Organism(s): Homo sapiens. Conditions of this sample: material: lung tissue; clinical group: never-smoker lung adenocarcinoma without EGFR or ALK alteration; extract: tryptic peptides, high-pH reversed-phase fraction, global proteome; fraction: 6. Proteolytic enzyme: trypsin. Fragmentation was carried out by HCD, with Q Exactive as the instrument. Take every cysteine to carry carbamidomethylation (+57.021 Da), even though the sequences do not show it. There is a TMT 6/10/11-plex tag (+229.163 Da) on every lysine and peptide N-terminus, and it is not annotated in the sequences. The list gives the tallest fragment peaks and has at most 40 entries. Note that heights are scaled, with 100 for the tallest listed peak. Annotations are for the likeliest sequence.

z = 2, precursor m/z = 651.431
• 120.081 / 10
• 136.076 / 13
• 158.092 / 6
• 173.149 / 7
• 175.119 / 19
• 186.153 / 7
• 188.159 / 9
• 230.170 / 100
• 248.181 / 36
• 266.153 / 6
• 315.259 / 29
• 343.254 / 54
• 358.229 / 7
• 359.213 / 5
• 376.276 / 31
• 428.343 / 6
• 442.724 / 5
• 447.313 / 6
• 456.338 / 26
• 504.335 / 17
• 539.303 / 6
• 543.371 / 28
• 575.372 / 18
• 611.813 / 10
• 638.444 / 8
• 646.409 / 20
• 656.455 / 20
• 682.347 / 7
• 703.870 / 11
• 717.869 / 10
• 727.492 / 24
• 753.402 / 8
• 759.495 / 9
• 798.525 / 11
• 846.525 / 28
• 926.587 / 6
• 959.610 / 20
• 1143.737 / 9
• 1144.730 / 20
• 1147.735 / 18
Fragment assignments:
- 376.276: y1
- 504.335: y2
- 575.372: y3
- 646.409: y4
- 759.495: y5
- 846.525: y6
- 959.610: y7
- 343.254: b1
- 456.338: b2
- 543.371: b3
- 656.455: b4
- 727.492: b5
- 798.525: b6
- 926.587: b7
- 638.444: b4-H2O
- 315.259: a1
- 428.343: a2
- 230.170: cleaved tag
Proposed peptide: LISLAAQK, firm, 99%
Molecular formula: C54[13C]8H110N12[15N]2O15
Calculated monoisotopic mass: 1300.8484 Da
Share of listed intensity explained: 66%
Bonds covered: 7 of 7
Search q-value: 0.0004
Taxon: Homo sapiens
Order not shown by the fragments: none